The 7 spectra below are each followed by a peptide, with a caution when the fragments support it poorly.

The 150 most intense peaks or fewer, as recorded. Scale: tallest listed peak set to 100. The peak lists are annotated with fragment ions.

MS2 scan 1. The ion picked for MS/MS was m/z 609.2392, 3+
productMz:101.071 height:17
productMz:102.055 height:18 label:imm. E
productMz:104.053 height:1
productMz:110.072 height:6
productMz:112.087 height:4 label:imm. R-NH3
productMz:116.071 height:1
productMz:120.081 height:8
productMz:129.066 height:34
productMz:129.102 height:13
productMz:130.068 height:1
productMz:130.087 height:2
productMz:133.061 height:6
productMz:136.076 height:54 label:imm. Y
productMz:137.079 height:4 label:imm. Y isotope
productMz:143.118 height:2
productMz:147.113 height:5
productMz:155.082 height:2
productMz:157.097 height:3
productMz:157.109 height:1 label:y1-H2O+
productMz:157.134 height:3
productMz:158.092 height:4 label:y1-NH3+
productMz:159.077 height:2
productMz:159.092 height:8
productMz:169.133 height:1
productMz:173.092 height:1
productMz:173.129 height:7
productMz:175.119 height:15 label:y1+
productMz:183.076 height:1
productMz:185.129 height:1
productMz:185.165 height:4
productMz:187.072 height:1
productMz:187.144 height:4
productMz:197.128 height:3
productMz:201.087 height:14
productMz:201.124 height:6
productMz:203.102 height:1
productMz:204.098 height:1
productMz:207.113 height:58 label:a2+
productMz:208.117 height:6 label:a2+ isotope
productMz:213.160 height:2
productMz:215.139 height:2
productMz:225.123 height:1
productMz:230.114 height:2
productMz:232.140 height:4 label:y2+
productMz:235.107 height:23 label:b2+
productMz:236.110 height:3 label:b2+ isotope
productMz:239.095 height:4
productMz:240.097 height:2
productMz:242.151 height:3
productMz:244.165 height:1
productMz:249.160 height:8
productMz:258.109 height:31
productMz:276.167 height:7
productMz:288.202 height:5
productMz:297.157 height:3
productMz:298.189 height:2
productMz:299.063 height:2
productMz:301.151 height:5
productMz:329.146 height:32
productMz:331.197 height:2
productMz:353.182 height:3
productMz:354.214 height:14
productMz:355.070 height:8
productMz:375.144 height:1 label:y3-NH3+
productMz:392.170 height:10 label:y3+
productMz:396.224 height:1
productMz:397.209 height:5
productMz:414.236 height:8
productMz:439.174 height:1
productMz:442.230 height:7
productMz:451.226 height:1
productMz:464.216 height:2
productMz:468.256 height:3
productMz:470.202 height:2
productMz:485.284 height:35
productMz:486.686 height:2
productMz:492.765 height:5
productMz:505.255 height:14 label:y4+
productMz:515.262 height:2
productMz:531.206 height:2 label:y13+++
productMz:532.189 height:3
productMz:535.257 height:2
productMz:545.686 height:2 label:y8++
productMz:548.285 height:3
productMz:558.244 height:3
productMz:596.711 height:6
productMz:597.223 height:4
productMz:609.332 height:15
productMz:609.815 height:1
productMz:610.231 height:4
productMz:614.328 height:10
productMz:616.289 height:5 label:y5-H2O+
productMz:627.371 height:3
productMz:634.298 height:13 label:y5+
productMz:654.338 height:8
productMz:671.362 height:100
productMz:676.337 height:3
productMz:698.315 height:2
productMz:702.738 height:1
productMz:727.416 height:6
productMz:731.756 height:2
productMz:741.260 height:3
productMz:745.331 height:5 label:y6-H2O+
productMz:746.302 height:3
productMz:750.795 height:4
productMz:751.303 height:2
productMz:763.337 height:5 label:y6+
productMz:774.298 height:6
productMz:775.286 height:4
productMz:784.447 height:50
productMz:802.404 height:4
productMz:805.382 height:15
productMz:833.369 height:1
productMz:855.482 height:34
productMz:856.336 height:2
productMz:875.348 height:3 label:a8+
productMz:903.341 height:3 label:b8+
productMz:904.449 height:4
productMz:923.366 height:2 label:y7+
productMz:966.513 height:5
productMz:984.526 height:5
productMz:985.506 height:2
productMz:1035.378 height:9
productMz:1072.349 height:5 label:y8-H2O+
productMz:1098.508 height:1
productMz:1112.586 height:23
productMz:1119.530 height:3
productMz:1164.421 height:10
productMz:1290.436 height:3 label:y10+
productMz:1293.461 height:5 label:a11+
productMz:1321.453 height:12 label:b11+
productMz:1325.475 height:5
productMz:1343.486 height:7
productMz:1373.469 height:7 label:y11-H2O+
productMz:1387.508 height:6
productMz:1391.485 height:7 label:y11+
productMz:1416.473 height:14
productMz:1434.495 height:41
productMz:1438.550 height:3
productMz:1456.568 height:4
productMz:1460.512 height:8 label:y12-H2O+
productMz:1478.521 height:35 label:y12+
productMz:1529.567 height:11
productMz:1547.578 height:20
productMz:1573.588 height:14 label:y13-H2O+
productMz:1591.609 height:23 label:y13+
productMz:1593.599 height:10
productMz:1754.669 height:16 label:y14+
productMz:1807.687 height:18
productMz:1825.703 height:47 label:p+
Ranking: {"AYISTAEEC[Carbamidomethyl]EELC[Carbamidomethyl]GR with a calcium ion in place of two protons (+37.947 Da) (unlocalised)": "high, 90%"}

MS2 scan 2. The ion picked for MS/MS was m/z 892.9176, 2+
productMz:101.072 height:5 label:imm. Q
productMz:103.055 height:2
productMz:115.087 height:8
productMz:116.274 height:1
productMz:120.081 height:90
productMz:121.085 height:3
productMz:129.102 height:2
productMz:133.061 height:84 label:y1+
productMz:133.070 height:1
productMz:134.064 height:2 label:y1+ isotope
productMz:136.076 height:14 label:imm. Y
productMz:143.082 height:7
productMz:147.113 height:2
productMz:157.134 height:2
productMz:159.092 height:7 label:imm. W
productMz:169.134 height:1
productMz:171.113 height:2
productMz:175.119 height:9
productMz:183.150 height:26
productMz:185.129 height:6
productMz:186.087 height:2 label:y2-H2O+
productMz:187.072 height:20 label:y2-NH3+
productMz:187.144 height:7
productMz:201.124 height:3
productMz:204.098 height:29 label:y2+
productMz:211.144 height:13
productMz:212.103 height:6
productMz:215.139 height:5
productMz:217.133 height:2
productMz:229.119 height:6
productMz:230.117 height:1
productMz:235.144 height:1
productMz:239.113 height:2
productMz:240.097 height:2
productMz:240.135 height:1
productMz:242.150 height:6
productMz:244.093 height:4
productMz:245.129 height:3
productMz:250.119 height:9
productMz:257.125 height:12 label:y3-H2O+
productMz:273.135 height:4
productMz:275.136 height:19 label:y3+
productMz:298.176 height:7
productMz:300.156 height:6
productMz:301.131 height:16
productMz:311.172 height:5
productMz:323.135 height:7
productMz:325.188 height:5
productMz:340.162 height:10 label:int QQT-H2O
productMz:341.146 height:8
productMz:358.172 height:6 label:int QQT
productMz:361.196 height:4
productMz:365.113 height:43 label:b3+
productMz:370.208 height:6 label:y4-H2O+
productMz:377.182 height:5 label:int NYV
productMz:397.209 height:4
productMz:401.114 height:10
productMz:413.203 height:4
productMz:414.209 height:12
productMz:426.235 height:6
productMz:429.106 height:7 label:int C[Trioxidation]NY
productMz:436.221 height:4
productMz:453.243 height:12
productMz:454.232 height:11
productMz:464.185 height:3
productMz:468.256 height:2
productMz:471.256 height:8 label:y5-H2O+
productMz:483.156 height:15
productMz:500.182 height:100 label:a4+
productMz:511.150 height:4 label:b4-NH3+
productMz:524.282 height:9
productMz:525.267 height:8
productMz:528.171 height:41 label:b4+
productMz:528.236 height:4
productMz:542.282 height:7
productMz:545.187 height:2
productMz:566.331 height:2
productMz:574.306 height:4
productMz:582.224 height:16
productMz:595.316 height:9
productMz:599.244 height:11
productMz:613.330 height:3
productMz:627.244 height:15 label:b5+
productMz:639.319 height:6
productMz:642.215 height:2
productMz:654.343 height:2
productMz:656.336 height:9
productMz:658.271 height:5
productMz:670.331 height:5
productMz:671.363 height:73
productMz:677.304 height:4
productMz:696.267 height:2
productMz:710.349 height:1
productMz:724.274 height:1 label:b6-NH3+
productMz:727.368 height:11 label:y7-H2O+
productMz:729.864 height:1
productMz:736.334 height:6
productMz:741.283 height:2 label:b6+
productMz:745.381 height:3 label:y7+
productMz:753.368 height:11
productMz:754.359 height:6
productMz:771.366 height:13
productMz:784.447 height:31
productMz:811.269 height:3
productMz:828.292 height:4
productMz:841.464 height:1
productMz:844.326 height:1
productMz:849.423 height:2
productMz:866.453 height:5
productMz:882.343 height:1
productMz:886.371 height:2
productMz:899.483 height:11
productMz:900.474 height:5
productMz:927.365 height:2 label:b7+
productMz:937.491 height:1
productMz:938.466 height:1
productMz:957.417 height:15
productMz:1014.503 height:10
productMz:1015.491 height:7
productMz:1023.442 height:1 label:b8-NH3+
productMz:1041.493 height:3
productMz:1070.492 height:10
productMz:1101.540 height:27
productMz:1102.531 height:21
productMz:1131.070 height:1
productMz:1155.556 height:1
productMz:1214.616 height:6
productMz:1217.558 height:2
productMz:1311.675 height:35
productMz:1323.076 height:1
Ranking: {"VC[Trioxidation]NYVNWIQQTIAAN": "high, 85%"}

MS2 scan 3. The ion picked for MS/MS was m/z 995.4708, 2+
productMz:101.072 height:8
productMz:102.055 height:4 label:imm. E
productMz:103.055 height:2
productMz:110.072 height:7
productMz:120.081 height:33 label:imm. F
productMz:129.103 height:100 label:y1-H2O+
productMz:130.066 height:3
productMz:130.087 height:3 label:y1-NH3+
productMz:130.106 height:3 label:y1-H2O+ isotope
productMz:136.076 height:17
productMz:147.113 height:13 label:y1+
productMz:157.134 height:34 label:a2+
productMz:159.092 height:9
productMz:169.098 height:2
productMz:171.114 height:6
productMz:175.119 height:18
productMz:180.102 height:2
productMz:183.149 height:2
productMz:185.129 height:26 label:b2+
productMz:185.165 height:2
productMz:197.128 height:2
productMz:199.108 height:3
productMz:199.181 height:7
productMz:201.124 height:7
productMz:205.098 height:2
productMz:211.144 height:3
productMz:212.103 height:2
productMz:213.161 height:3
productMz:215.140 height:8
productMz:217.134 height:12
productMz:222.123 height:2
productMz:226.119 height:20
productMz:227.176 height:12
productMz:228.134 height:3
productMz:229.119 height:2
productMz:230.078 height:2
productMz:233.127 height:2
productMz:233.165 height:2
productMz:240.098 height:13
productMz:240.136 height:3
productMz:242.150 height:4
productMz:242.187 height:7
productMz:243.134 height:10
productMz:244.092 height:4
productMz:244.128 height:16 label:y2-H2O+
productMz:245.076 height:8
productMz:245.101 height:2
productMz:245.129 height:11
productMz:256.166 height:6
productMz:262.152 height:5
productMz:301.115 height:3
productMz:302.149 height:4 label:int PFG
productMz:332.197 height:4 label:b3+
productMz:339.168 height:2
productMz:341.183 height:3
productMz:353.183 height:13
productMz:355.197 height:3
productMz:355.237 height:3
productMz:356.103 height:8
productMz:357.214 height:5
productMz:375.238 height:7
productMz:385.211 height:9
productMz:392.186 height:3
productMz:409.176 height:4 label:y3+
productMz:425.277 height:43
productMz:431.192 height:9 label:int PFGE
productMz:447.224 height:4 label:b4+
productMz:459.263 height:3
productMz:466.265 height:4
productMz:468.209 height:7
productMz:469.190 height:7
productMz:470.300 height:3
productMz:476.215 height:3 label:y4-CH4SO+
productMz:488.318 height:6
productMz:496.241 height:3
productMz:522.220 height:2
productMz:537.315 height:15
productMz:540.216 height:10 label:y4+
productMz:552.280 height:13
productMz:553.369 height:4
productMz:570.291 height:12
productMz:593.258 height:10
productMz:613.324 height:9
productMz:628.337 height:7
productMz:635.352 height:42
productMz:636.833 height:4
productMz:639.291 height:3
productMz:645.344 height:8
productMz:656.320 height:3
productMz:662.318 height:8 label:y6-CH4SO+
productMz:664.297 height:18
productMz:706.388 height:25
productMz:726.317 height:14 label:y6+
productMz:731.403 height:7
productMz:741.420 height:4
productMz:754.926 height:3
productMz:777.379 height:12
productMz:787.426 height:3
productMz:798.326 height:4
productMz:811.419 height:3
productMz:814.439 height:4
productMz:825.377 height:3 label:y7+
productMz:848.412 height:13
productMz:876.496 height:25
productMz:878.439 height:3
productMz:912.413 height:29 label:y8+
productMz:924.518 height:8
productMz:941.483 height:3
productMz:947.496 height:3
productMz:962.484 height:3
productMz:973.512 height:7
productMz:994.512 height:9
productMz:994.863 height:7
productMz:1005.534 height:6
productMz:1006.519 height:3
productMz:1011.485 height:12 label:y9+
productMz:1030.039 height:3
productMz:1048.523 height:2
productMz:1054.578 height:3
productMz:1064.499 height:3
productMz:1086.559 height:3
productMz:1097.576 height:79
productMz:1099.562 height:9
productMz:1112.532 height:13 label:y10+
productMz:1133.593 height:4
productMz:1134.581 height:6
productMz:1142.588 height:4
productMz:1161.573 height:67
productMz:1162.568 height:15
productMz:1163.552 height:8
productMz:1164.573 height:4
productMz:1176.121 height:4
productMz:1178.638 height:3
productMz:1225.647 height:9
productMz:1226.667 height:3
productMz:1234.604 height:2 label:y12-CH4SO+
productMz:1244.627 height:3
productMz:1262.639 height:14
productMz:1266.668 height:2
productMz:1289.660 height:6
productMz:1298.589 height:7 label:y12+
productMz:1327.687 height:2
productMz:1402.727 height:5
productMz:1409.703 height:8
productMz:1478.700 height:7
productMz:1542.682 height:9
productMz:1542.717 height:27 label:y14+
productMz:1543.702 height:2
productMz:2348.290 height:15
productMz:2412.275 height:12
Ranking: {"ALFDPFGETVSVSVMM[Oxidation]DK with an M+1 precursor": "high, 95%"}

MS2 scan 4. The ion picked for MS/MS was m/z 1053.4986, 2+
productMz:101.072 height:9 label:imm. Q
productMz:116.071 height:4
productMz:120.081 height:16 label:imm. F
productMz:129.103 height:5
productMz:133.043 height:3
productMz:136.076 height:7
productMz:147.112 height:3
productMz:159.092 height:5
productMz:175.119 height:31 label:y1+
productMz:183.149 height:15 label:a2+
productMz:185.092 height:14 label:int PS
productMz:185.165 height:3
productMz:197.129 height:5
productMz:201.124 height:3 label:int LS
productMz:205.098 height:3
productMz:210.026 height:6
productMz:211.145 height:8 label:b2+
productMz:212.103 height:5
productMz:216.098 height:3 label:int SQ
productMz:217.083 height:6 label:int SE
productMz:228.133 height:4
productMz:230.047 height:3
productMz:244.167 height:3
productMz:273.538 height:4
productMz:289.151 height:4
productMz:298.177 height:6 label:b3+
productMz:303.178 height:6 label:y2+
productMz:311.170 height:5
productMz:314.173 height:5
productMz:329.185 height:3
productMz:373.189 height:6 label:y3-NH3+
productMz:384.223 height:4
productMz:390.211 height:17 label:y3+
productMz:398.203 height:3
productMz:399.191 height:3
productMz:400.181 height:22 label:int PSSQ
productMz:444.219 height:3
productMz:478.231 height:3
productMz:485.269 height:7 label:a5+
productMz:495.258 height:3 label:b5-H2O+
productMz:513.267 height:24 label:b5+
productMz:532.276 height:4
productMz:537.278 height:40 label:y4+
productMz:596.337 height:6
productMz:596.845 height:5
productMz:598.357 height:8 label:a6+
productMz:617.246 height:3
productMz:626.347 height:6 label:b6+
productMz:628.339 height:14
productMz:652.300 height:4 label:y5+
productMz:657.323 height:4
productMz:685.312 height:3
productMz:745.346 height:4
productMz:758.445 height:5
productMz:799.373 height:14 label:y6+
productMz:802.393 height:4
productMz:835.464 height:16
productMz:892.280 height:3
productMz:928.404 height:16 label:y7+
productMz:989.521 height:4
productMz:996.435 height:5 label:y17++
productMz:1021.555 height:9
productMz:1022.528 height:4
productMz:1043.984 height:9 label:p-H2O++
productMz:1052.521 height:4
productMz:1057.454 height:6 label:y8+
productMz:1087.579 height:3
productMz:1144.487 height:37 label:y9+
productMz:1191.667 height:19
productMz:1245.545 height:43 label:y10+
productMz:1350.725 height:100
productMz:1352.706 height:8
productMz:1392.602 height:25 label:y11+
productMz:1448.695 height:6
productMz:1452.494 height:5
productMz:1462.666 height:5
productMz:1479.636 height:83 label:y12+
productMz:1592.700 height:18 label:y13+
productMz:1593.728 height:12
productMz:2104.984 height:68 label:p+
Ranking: {"LPSSQLSFTSEEFDFSQR with an M+1 precursor": "very high, 99%"}

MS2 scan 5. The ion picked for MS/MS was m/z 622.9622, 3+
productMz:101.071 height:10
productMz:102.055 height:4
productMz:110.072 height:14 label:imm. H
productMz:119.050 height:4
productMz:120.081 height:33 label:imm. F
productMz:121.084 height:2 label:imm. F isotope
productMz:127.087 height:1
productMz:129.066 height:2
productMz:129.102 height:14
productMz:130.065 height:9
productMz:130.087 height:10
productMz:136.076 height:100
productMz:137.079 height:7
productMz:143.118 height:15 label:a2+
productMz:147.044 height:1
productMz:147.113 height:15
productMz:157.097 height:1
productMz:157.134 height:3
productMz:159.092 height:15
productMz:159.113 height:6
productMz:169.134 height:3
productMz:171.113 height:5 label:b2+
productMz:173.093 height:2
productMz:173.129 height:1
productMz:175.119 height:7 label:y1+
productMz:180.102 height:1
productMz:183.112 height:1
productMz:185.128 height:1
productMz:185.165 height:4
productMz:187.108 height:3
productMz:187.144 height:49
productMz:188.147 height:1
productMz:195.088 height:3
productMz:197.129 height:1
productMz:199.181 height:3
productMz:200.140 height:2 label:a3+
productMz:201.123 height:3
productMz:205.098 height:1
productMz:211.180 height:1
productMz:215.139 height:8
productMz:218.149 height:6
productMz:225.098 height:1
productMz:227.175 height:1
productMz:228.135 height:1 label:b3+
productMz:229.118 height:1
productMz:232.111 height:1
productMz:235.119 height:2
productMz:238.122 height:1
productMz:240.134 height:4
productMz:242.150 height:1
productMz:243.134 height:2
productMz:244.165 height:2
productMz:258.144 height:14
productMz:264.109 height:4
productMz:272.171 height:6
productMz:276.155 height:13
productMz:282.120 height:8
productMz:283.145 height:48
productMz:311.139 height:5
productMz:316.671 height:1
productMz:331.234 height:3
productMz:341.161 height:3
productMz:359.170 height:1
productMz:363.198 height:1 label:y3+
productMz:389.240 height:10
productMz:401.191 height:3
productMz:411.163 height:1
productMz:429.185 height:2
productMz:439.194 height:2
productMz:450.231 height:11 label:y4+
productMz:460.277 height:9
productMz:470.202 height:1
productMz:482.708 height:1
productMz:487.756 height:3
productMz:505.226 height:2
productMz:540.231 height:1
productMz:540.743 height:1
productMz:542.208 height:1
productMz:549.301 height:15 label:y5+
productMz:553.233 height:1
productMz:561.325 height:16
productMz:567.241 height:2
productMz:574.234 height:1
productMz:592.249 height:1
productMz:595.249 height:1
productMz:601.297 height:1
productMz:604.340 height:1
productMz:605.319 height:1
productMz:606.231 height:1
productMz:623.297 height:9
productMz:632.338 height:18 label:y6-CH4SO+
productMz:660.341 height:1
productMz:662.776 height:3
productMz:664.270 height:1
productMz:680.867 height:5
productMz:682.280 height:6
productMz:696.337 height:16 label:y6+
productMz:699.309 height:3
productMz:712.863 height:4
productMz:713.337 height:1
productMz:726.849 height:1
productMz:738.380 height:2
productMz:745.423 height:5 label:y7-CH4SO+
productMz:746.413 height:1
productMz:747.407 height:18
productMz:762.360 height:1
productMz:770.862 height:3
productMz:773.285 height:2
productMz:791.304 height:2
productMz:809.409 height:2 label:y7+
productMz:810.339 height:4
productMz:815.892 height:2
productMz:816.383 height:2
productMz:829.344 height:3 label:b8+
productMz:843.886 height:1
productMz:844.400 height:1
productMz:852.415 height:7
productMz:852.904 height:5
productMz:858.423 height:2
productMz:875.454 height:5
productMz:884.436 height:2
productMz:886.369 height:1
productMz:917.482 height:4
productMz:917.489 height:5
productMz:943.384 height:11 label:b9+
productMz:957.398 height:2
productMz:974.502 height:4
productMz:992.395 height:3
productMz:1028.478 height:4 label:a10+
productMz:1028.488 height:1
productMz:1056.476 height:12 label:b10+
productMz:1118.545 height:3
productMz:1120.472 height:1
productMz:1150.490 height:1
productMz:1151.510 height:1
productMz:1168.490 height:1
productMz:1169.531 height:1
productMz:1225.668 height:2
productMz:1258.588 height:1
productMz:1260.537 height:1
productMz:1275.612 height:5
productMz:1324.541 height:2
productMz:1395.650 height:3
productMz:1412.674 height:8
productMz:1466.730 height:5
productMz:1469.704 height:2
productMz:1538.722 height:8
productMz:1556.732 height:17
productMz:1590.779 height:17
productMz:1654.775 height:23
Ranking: {"AVGFSHDDNLLM[Oxidation]VSTSR with an M+2 precursor": "low, 40%", "AVGFSHDDN[Deamidated]LLM[Oxidation]VSTSR with an M+1 precursor": "very low, 35%"}

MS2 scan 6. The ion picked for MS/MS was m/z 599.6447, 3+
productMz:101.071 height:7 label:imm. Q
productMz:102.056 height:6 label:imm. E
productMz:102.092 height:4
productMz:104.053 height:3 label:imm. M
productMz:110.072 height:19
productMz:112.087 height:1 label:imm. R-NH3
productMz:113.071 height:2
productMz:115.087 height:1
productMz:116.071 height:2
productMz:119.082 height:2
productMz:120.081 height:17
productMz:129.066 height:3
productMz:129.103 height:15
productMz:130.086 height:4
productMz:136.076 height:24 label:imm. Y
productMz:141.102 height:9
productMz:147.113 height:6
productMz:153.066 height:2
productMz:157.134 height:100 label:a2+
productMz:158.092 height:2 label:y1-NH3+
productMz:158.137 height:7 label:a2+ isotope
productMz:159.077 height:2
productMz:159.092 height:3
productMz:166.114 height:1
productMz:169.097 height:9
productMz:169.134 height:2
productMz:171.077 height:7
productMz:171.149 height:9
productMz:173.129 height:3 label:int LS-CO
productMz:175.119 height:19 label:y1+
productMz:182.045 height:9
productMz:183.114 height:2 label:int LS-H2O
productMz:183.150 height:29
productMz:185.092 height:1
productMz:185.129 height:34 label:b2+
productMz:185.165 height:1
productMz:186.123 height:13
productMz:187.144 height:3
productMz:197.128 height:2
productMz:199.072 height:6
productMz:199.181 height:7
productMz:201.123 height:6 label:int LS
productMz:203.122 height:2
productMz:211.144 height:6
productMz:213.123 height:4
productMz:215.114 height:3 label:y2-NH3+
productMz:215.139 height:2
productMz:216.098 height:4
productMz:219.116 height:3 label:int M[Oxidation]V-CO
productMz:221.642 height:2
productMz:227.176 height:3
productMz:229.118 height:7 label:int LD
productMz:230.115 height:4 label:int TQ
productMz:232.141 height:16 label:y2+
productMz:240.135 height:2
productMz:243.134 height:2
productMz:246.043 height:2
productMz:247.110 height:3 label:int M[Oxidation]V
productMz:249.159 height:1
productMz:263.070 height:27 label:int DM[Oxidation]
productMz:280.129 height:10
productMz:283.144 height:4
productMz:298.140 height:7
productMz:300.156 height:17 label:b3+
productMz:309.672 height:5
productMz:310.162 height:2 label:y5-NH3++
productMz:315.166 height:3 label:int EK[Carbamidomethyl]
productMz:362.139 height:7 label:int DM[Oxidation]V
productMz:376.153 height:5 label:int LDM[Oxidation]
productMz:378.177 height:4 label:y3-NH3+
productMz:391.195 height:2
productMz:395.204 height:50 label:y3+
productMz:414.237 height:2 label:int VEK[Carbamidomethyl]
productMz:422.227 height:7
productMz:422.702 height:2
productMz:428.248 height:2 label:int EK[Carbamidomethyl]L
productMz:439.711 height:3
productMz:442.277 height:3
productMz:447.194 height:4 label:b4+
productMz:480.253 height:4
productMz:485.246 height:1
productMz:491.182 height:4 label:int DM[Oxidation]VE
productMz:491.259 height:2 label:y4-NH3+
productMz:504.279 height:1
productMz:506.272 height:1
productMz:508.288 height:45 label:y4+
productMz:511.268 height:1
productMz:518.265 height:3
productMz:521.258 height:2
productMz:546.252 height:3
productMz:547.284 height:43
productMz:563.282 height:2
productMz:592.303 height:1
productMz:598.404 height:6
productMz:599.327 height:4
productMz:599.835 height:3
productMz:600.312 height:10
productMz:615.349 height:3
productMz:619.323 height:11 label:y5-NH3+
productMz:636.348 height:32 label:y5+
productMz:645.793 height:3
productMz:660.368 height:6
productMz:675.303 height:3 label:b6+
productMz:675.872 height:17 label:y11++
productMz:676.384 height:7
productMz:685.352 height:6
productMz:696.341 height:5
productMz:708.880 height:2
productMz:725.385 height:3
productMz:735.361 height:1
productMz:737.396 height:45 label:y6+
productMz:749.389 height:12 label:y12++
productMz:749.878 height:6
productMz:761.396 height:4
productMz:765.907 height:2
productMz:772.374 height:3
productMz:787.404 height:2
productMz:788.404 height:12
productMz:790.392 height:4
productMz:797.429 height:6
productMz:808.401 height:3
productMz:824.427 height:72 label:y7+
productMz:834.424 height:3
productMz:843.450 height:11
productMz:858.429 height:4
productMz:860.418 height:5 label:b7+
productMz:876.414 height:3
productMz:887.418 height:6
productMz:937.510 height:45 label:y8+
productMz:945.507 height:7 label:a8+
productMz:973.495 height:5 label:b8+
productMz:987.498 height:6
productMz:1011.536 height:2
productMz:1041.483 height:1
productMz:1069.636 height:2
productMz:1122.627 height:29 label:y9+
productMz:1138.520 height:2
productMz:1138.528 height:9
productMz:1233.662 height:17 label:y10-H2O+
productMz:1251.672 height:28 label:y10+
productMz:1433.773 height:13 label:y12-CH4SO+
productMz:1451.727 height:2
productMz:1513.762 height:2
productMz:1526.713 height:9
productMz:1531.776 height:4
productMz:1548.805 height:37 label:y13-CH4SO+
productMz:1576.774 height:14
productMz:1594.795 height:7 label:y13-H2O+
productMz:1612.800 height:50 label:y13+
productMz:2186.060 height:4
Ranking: {"ALDM[Oxidation]VEK[Carbamidomethyl]LSTQLYGR": "high, 90%"}

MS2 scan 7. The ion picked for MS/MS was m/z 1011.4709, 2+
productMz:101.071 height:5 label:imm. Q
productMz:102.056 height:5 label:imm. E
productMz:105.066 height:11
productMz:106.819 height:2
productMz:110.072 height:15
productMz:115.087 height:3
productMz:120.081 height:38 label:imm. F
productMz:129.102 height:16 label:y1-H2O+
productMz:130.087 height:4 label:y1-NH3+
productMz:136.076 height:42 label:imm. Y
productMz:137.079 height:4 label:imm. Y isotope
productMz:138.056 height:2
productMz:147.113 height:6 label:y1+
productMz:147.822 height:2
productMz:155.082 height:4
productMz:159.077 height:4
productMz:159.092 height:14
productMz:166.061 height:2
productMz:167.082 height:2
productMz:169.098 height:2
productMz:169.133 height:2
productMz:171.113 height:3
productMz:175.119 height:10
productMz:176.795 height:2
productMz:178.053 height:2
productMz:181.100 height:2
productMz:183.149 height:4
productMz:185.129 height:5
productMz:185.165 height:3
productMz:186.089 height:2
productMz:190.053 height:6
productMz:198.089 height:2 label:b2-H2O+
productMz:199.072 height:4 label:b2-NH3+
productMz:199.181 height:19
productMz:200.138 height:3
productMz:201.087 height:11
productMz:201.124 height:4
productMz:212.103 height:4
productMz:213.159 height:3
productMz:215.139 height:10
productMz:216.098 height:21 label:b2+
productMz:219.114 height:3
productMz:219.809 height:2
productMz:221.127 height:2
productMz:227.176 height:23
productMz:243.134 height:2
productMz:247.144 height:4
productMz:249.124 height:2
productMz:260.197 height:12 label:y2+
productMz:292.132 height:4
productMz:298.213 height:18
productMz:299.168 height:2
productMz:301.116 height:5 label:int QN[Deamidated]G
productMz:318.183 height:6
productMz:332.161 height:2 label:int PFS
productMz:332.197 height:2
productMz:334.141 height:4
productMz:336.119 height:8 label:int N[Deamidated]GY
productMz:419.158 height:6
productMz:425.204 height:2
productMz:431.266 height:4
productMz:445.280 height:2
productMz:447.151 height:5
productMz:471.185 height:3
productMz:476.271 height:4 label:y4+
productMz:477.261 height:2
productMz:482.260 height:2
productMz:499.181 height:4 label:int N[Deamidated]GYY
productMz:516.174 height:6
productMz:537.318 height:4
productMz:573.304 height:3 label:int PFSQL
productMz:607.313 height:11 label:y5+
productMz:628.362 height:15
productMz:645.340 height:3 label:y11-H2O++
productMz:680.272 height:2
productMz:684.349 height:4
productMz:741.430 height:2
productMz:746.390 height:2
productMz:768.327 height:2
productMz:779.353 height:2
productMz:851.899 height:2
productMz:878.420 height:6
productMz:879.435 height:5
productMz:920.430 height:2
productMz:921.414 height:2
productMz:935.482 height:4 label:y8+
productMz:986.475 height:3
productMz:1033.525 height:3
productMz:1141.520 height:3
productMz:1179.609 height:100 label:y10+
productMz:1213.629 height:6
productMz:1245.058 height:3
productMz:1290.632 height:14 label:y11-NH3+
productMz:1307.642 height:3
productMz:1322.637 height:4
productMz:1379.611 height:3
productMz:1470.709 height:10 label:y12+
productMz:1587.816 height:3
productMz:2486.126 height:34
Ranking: {"SQN[Deamidated]GYYQPFSQLMSELK with an M+1 precursor": "high, 90%"}

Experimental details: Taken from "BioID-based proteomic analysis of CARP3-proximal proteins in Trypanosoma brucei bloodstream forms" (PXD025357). The biological material was derived from Trypanosoma brucei. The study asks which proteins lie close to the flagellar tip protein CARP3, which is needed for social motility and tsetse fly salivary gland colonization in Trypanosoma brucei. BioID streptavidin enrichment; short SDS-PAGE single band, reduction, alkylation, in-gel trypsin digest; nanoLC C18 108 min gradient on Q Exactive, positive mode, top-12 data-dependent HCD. The digest was prepared with trypsin. Spectrometer: Q Exactive. The software merged each recognised isotope cluster into one peak at charge 1.